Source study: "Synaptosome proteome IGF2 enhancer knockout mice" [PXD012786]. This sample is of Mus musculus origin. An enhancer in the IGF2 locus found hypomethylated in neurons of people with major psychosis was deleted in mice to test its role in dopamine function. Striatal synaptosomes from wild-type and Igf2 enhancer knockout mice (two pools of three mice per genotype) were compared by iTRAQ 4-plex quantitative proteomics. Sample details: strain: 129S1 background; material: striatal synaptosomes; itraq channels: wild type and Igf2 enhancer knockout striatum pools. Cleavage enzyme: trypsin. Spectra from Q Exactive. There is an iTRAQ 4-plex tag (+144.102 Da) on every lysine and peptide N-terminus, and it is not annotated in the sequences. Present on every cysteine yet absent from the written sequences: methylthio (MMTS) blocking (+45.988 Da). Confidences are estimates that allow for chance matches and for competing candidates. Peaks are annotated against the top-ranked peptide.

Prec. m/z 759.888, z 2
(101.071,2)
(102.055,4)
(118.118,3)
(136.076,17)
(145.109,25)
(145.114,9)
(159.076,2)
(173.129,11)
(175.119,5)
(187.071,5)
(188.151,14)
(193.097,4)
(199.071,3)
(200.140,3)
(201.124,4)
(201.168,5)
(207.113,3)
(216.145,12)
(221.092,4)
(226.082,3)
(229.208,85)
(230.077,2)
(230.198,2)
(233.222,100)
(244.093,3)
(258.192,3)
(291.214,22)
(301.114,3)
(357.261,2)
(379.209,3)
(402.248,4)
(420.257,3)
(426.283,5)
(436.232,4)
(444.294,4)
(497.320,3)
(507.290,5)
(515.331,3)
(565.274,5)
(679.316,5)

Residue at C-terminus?
Lysine, K.

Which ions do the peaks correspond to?
y1 +K 291.214; y2 +E 420.257; y3 +S 507.290; b1 +A 216.145; b2 +Y 379.209; b3 +G 436.232; b4 +E 565.274; b5 +N 679.316; y2-H2O 402.248; a1 188.151; internal GEN 301.114; Imm-E 102.055; Imm-Y 136.076; tag ion 145.109

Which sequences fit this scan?
AYGENIGYSEK, probability 99%

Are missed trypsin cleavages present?
None.